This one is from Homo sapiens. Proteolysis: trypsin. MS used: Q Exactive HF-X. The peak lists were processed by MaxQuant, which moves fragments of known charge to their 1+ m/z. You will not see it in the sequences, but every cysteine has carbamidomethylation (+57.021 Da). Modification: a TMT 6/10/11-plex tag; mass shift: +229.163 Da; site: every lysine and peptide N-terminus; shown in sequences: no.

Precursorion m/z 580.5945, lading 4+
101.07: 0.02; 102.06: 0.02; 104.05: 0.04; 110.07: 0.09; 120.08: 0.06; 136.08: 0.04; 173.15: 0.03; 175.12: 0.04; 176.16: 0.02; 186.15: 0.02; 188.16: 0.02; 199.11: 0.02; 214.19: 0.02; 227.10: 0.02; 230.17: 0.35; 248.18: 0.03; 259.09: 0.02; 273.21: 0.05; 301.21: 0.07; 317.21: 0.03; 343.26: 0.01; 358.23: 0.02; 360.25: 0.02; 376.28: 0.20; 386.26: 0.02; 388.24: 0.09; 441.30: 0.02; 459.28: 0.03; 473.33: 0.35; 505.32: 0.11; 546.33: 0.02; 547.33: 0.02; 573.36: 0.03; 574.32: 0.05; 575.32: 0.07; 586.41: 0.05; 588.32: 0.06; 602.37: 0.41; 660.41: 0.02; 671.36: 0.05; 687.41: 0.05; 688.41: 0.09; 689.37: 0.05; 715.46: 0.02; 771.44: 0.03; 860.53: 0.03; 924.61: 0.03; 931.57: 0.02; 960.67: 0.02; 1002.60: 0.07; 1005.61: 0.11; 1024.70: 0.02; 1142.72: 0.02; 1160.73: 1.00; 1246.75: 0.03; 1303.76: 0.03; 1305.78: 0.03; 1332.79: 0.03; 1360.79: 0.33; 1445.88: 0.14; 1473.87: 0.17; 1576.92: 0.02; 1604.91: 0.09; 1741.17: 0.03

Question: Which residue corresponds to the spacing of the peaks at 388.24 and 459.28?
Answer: The step is 71.04; alanine (A) has residue mass 71.04 and matches it.

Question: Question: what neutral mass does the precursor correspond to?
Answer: 2318.349 Da, where the mass equals 4 times (m/z − 1.00728).

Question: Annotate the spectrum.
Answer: 376.28: y1 +K, 505.32: y2 +E, 602.37: y3 +P, 715.46: y4 +L, 358.23: y4^2+, 317.21: b1 +S, 388.24: b2 +A, 459.28: b3 +A, 588.32: b4 +E, 689.37: b5 +T, 1246.75: b8 +VTK, 1303.76: b9 +G, 1360.79: b10 +G, 1473.87: b11 +I, 1604.91: b12 +M, 671.36: b5-H2O, 360.25: a2, 1332.79: a10, 1445.88: a11, 1576.92: a12, 573.36: int. TKGG, 102.06: Imm-E, 104.05: Imm-M, 230.17: cleaved tag

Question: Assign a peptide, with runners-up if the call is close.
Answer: SAAETVTKGGIMLPEK (99%)

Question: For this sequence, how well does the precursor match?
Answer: Error 0.0 ppm vs. calculated m/z 580.5945.

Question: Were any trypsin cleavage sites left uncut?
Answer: Number missed: 1, directly after K8.

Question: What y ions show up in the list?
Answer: y1, y2, y3 and y4.

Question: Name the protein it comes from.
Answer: 10 kDa heat shock protein, mitochondrial (HSPE1, P61604), residues 21 to 36.